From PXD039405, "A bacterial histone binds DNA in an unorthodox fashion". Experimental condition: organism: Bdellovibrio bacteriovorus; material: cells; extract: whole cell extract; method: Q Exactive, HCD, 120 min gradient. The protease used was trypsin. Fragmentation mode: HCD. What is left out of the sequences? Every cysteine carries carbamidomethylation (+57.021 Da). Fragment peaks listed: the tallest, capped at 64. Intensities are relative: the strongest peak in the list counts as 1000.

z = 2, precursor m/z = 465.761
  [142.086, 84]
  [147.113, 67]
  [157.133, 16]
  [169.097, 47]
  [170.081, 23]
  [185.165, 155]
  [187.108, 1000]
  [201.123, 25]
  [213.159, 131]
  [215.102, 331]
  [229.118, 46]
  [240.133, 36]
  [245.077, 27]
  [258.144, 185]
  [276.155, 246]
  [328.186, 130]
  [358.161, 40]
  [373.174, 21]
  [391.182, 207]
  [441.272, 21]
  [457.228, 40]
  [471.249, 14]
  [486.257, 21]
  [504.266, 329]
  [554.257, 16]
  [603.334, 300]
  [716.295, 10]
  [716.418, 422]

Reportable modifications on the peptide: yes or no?
The answer is no.

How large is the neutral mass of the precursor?
929.507 Da; that is (m/z − 1.00728) times 2.

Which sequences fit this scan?
DVLVLDEK
ID confidence: 0.99
Runners-up: none

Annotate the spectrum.
147.113 -> y1, 276.155 -> y2, 391.182 -> y3, 504.266 -> y4, 603.334 -> y5, 716.418 -> y6, 215.102 -> b2, 328.186 -> b3, 258.144 -> y2-H2O, 373.174 -> y3-H2O, 486.257 -> y4-H2O, 187.108 -> a2, 185.165 -> int VL-CO, 201.123 -> int LD-CO, 213.159 -> int VL, 229.118 -> int LD, 245.077 -> int DE, 358.161 -> int LDE, 441.272 -> int LVLD, 457.228 -> int VLDE

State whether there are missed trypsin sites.
Missed cleavages: none.

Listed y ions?
y1, y2, y3, y4, y5 and y6.

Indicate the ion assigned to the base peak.
The ion at m/z 187.108 is a2, corresponding to the first 2 residues (DV), charge 1+, minus CO.